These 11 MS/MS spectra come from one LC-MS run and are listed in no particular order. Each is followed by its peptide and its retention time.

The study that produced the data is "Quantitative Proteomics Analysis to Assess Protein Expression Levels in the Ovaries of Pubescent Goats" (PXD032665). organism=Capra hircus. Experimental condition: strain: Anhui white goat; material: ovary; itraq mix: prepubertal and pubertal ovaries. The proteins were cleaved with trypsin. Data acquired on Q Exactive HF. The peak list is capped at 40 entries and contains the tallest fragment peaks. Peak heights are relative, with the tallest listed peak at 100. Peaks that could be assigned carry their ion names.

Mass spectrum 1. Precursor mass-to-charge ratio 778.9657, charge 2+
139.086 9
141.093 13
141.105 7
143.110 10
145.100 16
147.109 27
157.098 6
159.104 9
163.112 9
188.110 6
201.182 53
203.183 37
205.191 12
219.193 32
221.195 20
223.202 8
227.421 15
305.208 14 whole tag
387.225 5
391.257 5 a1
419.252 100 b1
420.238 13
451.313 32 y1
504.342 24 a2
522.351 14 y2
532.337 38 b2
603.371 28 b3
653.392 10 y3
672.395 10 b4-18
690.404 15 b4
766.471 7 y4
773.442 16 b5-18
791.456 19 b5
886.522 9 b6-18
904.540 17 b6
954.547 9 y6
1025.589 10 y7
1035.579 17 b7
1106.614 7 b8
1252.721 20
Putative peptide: (+304.21)-NIASTLMAK(+304.21) (near certain, 99%)
Elution time: 42.1 minutes

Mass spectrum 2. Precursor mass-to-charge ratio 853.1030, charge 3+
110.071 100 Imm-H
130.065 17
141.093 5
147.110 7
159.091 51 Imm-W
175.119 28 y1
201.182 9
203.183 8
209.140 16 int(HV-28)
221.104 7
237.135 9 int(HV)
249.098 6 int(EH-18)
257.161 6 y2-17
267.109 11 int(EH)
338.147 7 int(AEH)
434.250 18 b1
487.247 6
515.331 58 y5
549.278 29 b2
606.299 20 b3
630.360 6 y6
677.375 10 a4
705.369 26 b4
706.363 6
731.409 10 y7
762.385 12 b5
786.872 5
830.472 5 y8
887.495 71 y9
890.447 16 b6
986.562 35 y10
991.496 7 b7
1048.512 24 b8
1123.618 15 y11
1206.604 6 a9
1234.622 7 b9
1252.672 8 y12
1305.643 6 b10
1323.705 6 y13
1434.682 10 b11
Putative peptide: (+304.21)-EDGVGQTGWAEHVGVTDAGLVR (near certain, 99%)
Elution time: 42.5 minutes

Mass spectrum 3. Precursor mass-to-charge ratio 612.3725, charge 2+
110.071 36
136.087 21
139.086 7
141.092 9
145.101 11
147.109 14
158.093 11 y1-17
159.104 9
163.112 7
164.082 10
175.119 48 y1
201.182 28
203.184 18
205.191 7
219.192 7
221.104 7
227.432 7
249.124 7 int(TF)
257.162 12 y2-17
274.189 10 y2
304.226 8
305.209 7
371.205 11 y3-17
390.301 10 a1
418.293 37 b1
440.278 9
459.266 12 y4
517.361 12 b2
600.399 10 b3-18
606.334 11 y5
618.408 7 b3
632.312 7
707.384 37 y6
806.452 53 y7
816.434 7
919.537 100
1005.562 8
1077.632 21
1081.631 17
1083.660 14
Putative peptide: (+304.21)-LVTFANVR (near certain, 99%)
Elution time: 44.5 minutes

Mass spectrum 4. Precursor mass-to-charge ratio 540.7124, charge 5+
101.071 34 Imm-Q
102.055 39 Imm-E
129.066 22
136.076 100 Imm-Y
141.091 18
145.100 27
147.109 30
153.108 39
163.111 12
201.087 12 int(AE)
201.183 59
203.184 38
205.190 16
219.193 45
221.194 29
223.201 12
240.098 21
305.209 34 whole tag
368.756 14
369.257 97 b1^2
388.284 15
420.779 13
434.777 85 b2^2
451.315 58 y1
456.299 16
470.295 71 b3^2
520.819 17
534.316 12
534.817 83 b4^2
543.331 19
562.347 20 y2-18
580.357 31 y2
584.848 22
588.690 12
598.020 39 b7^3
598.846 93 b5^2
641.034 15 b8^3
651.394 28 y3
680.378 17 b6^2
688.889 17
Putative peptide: (+304.21)-K(+304.21)MAEQYK(+304.21)EQAEK(+304.21) (near certain, 99%)
Elution time: 28.7 minutes

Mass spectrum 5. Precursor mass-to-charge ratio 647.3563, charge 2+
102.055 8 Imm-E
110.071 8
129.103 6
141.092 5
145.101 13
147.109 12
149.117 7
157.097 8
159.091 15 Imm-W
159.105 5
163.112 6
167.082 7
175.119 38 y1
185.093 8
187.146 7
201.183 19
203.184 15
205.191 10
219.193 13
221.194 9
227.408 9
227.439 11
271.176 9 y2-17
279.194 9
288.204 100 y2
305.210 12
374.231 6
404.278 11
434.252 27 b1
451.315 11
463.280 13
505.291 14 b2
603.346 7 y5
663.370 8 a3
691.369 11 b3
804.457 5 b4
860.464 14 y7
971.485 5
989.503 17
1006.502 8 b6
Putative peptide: (+304.21)-EAWISDIR (near certain, 98%)
Elution time: 44.4 minutes

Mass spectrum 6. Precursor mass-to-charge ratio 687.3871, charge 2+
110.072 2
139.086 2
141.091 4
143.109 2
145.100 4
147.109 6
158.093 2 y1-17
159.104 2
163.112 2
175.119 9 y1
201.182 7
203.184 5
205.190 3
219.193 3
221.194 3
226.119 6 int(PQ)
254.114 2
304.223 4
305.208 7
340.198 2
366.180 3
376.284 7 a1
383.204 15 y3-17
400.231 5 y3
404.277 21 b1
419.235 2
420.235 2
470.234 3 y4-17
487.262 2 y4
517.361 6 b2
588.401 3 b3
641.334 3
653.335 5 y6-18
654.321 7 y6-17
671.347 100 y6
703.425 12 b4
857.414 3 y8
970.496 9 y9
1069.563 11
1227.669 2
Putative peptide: (+304.21)-VLADPSSPQR (near certain, 99%)
Elution time: 29.9 minutes

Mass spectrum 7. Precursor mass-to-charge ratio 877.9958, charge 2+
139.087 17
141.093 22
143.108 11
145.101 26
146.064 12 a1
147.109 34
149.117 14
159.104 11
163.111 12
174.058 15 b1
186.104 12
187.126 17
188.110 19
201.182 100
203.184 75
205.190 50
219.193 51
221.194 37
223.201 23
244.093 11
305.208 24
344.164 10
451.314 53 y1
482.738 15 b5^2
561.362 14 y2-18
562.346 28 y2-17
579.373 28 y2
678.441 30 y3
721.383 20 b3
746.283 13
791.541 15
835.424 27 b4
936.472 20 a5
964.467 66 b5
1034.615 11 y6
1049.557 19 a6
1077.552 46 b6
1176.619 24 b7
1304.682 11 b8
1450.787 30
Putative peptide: (+42.01)-MDK(+304.21)NELVQK(+304.21) (near certain, 99%)
Elution time: 35.6 minutes

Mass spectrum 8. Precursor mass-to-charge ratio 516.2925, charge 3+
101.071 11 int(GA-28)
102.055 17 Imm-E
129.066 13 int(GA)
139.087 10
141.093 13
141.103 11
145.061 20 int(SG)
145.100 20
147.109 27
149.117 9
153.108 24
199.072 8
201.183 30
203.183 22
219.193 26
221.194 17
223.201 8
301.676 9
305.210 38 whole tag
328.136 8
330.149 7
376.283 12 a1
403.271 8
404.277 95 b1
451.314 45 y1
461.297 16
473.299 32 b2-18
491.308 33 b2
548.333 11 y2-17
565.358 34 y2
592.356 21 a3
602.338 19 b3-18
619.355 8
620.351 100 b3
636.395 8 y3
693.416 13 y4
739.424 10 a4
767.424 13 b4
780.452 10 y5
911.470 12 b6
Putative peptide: (+304.21)-VSEFSGANK(+304.21) (near certain, 99%)
Elution time: 32.5 minutes

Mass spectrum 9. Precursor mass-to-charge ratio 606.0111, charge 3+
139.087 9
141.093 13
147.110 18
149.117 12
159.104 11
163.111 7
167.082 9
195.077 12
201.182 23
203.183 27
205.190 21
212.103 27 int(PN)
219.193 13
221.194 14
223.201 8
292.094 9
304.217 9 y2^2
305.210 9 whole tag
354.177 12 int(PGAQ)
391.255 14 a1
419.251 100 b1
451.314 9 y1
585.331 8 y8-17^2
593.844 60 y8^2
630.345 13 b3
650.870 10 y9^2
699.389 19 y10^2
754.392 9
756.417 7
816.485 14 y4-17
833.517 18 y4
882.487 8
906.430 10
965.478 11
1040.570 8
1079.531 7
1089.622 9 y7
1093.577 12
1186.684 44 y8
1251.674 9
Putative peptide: (+304.21)-NPNPGAQPERK(+304.21) (near certain, 99%)
Elution time: 20.0 minutes

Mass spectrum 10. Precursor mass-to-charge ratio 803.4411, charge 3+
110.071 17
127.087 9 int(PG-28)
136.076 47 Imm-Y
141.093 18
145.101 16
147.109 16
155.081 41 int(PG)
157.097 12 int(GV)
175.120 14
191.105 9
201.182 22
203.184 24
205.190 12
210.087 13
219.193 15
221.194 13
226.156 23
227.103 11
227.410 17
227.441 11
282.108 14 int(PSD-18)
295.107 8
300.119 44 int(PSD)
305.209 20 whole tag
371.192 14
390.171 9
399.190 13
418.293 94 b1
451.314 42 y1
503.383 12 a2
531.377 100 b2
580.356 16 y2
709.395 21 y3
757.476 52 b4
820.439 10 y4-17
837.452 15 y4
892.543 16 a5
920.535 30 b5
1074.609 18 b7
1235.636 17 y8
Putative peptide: (+304.21)-LLPEYPGVPSDVQEEK(+304.21) (near certain, 99%)
Elution time: 47.2 minutes

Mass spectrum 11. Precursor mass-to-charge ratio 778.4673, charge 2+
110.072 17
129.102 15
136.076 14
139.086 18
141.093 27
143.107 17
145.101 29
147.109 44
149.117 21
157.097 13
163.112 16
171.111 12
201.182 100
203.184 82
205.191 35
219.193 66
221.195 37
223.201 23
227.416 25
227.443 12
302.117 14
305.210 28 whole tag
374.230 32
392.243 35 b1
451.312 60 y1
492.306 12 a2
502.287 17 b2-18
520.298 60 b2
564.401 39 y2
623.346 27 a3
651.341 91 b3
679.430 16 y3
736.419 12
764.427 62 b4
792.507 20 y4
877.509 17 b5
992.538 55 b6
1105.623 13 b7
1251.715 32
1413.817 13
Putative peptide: (+304.21)-SQMILDLK(+304.21) (near certain, 99%)
Elution time: 46.1 minutes